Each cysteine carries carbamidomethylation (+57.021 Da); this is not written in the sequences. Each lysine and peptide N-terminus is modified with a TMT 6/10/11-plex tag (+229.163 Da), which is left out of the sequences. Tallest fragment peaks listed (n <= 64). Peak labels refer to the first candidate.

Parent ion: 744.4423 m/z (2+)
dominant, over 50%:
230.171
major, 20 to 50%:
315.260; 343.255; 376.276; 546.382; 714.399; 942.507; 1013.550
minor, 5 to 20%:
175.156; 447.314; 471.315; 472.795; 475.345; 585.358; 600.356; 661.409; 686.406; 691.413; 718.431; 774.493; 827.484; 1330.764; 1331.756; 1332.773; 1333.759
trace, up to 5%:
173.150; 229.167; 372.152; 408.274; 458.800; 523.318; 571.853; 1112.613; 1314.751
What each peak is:
- 230.17: intact tag
- 315.26: a1
- 343.26: b1
- 372.15: QNE internal
- 376.28: y1
- 471.32: b2
- 475.35: y2
- 546.38: y3
- 585.36: b3
- 661.41: y4
- 686.41: a4
- 714.40: b4
- 774.49: y5
- 827.48: b5
- 942.51: b6
- 1013.55: b7
- 1112.61: b8
Interpretation: LQNEIDAVK (almost certain)
Molecular formula: C60[13C]8H116N14[15N]2O20 | Explained intensity: 76% | Backbone bonds with an ion: 8 of 8 | Protein: Keratin 4 (krt4, F1QK60) | Stretches of unproven order: none

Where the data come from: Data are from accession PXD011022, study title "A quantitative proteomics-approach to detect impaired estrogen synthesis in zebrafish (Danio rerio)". The biological material was derived from Danio rerio. Sample details: material: liver; time: 21 days exposure. The digest was prepared with trypsin. Mass spectrometer: Q Exactive.